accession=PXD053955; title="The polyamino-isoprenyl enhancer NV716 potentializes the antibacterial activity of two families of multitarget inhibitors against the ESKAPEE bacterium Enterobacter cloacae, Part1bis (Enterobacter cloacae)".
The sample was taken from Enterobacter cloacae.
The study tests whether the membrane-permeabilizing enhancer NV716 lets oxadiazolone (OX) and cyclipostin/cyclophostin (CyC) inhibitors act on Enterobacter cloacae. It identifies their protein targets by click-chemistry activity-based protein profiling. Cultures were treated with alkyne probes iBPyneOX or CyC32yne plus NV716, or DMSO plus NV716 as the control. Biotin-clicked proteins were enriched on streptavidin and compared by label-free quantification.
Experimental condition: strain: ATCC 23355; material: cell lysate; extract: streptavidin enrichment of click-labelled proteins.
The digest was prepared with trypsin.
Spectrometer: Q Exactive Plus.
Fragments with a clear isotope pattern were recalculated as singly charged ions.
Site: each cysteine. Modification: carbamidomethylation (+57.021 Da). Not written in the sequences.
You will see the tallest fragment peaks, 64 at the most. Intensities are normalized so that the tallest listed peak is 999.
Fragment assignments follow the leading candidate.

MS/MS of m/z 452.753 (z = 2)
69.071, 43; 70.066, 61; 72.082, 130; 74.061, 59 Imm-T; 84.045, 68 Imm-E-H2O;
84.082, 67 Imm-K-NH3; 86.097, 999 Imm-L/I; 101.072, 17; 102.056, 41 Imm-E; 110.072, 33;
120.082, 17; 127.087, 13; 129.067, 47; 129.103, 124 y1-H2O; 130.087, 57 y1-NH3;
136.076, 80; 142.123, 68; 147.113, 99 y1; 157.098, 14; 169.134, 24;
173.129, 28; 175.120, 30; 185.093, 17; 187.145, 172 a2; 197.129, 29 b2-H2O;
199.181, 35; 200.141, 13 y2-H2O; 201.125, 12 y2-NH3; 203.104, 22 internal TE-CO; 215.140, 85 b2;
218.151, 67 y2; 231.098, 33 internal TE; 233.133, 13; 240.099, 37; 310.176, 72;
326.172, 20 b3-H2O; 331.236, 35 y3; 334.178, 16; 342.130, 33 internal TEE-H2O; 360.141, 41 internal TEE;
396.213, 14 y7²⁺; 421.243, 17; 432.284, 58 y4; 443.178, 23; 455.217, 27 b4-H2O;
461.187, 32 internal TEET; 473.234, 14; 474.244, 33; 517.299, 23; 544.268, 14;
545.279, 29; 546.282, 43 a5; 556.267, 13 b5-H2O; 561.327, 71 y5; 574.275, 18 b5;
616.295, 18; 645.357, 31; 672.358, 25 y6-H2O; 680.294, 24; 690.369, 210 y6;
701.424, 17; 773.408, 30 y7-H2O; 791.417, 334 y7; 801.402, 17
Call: ITEETLAK (almost certain)
Modified residues: none; Elemental formula: C39H69N9O15; Calculated monoisotopic mass: 903.4913 Da; Share of listed intensity explained: 74%; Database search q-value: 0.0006; Source protein: Glucose-6-phosphate isomerase (pgi, A0A0M9IGD9); Protein positions: 58-65